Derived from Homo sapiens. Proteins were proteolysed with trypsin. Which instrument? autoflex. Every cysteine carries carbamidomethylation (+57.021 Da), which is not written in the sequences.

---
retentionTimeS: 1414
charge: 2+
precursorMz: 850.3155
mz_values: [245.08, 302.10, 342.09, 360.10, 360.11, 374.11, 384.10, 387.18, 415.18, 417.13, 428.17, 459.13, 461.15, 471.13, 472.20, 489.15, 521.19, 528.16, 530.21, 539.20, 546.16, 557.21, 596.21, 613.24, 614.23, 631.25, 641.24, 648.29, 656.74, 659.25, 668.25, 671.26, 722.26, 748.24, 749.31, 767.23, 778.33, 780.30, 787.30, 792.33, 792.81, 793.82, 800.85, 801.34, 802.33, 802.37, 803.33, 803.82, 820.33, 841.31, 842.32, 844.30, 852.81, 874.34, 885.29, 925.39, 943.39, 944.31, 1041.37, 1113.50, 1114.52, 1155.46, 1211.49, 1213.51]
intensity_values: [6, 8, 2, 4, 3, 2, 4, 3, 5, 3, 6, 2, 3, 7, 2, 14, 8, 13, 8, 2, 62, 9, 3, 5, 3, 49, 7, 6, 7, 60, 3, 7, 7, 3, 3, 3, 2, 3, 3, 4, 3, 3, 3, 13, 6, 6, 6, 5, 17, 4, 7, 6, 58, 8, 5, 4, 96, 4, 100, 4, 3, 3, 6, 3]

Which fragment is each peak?
245.08  b2
302.10  int. DEG
342.09  b3-H2O
360.11  b3
387.18  y3-H2O
461.15  a4
471.13  b4-H2O
472.20  y8-H3PO4²⁺
489.15  b4
521.19  y8²⁺
528.16  b5-H2O
546.16  b5
631.25  y5-NH3
641.24  b6-H2O
648.29  y5
659.25  b6
792.81  y13²⁺
801.34  precursor-H3PO4²⁺
841.31  precursor-H2O²⁺
943.39  y8-H3PO4
944.31  y7
1041.37  y8
1113.50  y10-H3PO4
1211.49  y10

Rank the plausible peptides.
1. DEDEGIPS[Phospho]ENEEEK | almost certain, 99%

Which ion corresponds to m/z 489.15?
m/z 489.15 is b4: the first 4 residues (DEDE), charge 1+.

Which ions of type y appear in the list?
y5, y7, y8, y10 and y13.